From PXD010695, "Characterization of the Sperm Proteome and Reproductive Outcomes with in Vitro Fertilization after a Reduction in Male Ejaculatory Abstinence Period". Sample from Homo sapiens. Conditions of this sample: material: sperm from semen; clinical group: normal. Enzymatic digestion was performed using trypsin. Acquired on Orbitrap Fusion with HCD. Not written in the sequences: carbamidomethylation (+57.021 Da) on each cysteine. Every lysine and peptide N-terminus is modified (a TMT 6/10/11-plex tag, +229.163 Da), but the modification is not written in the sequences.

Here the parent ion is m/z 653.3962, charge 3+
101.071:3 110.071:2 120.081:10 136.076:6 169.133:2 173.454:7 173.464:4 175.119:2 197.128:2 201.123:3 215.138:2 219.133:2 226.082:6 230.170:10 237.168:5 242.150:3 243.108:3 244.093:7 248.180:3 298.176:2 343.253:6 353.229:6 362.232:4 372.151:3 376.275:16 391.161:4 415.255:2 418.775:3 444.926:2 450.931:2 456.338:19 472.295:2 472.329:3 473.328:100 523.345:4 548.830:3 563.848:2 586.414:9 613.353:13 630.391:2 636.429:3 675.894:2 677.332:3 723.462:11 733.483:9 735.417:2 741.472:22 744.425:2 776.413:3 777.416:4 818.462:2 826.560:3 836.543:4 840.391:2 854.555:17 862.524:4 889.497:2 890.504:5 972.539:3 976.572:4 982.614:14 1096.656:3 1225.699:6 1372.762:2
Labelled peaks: immonium Q at 101.071 | immonium F at 120.081 | SL internal at 201.123 | NE-H2O internal at 226.082 | tag ion at 230.170 | y(2)++ at 237.168 | LQ internal at 242.150 | QN internal at 243.108 | NE internal at 244.093 | b(1) at 343.253 | QNE internal at 372.151 | y(1) at 376.275 | NEF internal at 391.161 | b(2) at 456.338 | y(2) at 473.328 | y(3) at 586.414 | b(4)-H2O at 636.429 | b(5)-H2O at 723.462 | y(4) at 733.483 | b(5) at 741.472 | a(6) at 826.560 | b(6)-H2O at 836.543 | b(6) at 854.555 | y(5) at 862.524 | y(6) at 976.572 | b(7) at 982.614 | b(8) at 1096.656 | b(9) at 1225.699 | b(10) at 1372.762
Proposed sequence: LLPTSLQNEFIPK
Confidence: 99%
PTMs: only the fixed ones; Precursor mass error: +0.7 ppm; Matched intensity: 73%; Bond coverage: 10 of 12; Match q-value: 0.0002; Measured neutral mass: 1957.167 Da; Order not shown by the fragments: P3-S5